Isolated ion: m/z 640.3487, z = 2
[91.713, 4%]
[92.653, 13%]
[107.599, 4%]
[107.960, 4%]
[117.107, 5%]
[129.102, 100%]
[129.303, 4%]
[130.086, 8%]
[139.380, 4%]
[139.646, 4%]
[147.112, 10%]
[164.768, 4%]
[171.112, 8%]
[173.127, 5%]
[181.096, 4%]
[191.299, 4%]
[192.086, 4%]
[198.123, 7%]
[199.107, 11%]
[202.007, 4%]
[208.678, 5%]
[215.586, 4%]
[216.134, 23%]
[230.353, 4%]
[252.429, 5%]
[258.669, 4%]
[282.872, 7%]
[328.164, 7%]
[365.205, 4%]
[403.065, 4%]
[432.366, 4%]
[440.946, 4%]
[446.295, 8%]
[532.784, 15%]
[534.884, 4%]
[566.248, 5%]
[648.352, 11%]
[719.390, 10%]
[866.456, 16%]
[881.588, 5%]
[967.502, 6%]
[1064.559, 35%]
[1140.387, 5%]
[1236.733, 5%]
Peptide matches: {"SKPTFASDSVLK": "99%"}
Mods: none; Molecular formula: C57H94N14O19; Error: +0.7 ppm; Bonds covered: 7 of 11; Source protein: Ubiquitin carboxyl-terminal hydrolase (UCHL1, A0A671YXK2); Position in protein: 101-112; Species: Sparus aurata
Annotated peaks: y1 at 147.112 | y4 at 446.295 | y6 at 648.352 | y7 at 719.390 | y8 at 866.456 | y9 at 967.502 | y10 at 1064.559 | y10^2 at 532.784 | b2 at 216.134 | y1-18 at 129.102 | y1-17 at 130.086 | b2-18 at 198.123 | b2-17 at 199.107

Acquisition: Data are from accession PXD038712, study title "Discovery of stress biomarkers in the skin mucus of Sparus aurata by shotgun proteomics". Derived from Sparus aurata. Sample conditions: material: skin mucus; treatment: hypoxia. The digest was prepared with trypsin. The mass spectrometer was Q Exactive.